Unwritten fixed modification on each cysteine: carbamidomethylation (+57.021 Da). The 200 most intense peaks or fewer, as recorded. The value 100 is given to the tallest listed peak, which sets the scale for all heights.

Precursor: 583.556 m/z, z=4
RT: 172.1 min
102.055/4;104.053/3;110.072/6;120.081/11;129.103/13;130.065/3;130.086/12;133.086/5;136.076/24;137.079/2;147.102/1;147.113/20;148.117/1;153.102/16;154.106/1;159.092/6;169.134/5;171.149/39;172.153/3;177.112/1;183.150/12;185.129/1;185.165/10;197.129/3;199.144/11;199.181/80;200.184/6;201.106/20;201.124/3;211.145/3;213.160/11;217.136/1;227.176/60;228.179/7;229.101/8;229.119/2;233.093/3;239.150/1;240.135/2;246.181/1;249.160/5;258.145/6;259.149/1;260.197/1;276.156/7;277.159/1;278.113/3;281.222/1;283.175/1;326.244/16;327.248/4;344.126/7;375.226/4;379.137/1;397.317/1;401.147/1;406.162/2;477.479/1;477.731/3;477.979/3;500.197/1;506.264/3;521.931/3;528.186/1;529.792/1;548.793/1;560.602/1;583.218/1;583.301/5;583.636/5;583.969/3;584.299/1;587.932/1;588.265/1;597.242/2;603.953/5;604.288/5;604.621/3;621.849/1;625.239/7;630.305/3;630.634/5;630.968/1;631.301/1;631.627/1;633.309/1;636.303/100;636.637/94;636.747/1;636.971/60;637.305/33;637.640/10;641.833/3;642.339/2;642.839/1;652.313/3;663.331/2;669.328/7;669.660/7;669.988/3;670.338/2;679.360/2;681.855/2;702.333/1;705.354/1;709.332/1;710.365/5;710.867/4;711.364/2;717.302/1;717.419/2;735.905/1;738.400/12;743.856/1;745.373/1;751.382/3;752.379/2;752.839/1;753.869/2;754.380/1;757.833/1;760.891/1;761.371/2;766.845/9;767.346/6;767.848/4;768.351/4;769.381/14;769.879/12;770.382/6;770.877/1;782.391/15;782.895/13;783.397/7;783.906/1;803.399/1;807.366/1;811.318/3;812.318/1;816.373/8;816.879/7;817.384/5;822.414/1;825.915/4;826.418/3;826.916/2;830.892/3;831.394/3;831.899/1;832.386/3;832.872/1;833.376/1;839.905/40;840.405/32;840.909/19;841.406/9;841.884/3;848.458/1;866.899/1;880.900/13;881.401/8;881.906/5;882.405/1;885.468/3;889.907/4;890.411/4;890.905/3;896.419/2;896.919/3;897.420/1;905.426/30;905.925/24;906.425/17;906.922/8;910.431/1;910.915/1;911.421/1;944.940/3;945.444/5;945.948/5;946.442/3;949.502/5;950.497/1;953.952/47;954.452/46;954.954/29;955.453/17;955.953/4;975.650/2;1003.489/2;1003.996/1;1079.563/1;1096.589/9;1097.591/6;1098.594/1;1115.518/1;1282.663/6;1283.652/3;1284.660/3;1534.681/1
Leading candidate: LLVVPMDGSHWFTMRSVVEK
Posterior probability: 99%
Formula: C106H167N27O28S2; Theoretical neutral mass: 2330.1915 Da; Share of listed intensity explained: 75%; Cleavages seen: 12 of 19; Taxon: Homo sapiens; Neutral mass: 2330.195 Da
Marked peaks: y1 147.113, y2 276.156, y3 375.226, y9 1096.589, y9^2+ 548.793, y10 1282.663, y10^2+ 641.833, y11^2+ 710.365, y13^2+ 782.391, y13^3+ 521.931, y14^2+ 839.905, y15^2+ 905.426, y15^3+ 603.953, y16^2+ 953.952, y16^3+ 636.303, y17^2+ 1003.489, y17^3+ 669.328, b2 227.176, b3 326.244, y1-H2O 129.103, y1-NH3 130.086, y2-H2O 258.145, y9-NH3 1079.563, y12-NH3^2+ 745.373, y14-H2O^2+ 830.892, y14-NH3^2+ 831.394, y15-H2O^2+ 896.419, y15-NH3^2+ 896.919, y16-H2O^2+ 944.940, y16-NH3^2+ 945.444, a2 199.181, internal VP-CO 169.134, internal VV-CO 171.149, internal LV-CO 185.165, internal VP 197.129, internal VV 199.144, internal PM-CO 201.106, internal VE-CO 201.124, internal LV 213.160, internal PM 229.101, internal VE 229.119, internal PMD 344.126, internal PMDG 401.147, internal PMDGSH 625.239, imm. E 102.055, imm. M 104.053, imm. H 110.072, imm. F 120.081, imm. W 159.092, y1 13C 148.117, internal VV-CO 13C 172.153, a2 13C 200.184, b2 13C 228.179, y2-H2O 13C 259.149, y2 13C 277.159, b3 13C 327.248, y15^3+ 13C 604.288, y15^3+ 13C2 604.621, y16^3+ 13C 636.637, y16^3+ 13C2 636.971, y16^3+ 13C3 637.305, y10^2+ 13C 642.339, y10^2+ 13C2 642.839, y17^3+ 13C 669.660, y17^3+ 13C2 669.988, y11^2+ 13C 710.867, y11^2+ 13C2 711.364, y13^2+ 13C 782.895, y13^2+ 13C2 783.397, y14-NH3^2+ 13C 831.899, y14^2+ 13C 840.405, y14^2+ 13C2 840.909, y14^2+ 13C3 841.406, y15-NH3^2+ 13C 897.420, y15^2+ 13C 905.925, y15^2+ 13C2 906.425, y15^2+ 13C3 906.922, y16-NH3^2+ 13C 945.948, y16-NH3^2+ 13C2 946.442, y16^2+ 13C 954.452, y16^2+ 13C2 954.954, y16^2+ 13C3 955.453, y17^2+ 13C 1003.996, y9 13C 1097.591, y9 13C2 1098.594

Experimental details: The sample was obtained from Homo sapiens. Experimental condition: method: Q Exactive, LC-MS/MS. The peptides result from digestion with trypsin. Fragmentation mode: HCD.